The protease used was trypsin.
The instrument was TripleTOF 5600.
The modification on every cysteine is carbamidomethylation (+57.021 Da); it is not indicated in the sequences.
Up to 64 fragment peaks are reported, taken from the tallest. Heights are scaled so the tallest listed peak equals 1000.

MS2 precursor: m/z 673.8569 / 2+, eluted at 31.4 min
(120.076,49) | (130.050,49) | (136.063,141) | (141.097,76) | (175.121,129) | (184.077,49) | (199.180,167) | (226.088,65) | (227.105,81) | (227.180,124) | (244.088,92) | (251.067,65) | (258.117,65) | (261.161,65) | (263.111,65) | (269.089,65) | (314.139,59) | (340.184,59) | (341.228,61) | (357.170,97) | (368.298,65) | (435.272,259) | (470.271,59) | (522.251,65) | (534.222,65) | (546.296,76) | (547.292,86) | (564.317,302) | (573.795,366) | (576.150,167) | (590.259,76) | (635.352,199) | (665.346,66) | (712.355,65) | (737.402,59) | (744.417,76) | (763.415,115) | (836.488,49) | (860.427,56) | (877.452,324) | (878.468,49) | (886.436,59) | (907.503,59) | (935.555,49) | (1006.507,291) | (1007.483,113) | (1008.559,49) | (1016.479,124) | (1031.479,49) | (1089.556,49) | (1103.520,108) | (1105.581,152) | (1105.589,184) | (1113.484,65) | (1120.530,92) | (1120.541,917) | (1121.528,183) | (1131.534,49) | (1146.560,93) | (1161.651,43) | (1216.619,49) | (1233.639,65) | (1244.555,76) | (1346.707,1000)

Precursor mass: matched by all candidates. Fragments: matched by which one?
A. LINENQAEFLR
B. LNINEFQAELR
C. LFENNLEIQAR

(A)
Ion matches (b and y): 11 for A, 4 for B and 4 for C.

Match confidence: secure, 99%
Explained peaks:
- 1346.707: prec
- 1120.541: y9
- 877.452: y7
- 564.317: y4
- 1006.507: y8
- 435.272: y3
- 635.352: y5
- 199.180: a2
- 175.121: y1
- 227.180: b2
- 763.415: y6
- 1103.520: y9-NH3
- 547.292: y4-NH3
- 546.296: y4-H2O
- 665.346: prec-NH3++
- 261.161: int(FL)
- 712.355: b6
- 1233.639: y10
- 860.427: y7-NH3
- 1216.619: y10-NH3